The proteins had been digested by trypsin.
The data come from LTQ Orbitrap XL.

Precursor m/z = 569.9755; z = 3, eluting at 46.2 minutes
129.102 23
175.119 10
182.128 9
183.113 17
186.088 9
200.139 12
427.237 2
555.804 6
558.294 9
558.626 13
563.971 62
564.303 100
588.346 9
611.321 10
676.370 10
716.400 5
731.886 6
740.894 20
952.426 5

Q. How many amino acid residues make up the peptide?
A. Residues: 14.

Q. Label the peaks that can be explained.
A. y1 = 175.119, y5 = 588.346, y6 = 716.400, y7(2+) = 427.237, y9(2+) = 555.804, y11(2+) = 676.370, y12(2+) = 740.894, b12(2+) = 731.886, y10-NH3(2+) = 611.321, a2 = 200.139, parent-H2O(3+) = 563.971, parent-NH3(3+) = 564.303

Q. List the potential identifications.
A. QVELQKEHQQTLAR, 99%